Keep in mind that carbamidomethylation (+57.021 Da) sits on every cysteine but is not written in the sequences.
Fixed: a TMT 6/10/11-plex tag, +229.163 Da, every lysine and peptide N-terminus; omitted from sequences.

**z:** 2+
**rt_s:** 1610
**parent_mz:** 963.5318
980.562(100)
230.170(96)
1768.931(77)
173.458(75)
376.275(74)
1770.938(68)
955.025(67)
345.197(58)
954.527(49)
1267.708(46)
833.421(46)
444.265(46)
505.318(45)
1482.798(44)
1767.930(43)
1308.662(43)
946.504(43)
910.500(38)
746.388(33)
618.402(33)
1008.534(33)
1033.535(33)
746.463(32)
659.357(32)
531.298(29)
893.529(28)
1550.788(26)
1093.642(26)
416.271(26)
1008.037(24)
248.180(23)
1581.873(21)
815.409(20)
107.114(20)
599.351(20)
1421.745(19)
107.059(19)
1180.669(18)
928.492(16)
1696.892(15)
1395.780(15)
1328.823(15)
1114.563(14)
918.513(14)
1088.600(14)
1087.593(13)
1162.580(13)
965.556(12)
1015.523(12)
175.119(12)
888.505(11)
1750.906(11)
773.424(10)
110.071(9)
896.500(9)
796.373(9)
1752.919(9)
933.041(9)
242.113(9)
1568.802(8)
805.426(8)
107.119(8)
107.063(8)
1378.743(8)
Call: DVSQSSISFQIEK 99%
Formula: C79[13C]8H142N18[15N]2O28
Theoretical neutral mass: 1925.0512 Da
Mass error: -1.1 ppm
Explained intensity: 64%
Bond coverage: 12 of 12
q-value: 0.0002
From protein: Semenogelin-2 (SEMG2, Q02383)
Location: 488-500
Organism: Homo sapiens
Order not fixed by the main ion series: none
Labelled peaks: whole tag = 230.170, b1 = 345.197, y1 = 376.275, a2 = 416.271, b2 = 444.265, y2 = 505.318, b3 = 531.298, y3 = 618.402, b4 = 659.357, b5 = 746.388, y4 = 746.463, a6 = 805.426, b6-H2O = 815.409, b6 = 833.421, y5 = 893.529, a7 = 918.513, b7-H2O = 928.492, b7 = 946.504, precursor-H2O(2+) = 954.527, precursor-NH3(2+) = 955.025, y6 = 980.562, b8-H2O = 1015.523, b8 = 1033.535, y7 = 1093.642, y8 = 1180.669, y9 = 1267.708, b10 = 1308.662, y10-NH3 = 1378.743, b11 = 1421.745, y11 = 1482.798, b12 = 1550.788, y12 = 1581.873

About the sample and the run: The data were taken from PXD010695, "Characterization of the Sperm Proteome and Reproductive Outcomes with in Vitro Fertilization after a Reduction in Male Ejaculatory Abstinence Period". This sample is of Homo sapiens origin. Sample details: material: sperm from semen; clinical group: normal. Digestion of the proteins employed trypsin. Spectra from Orbitrap Fusion, fragmentation method HCD.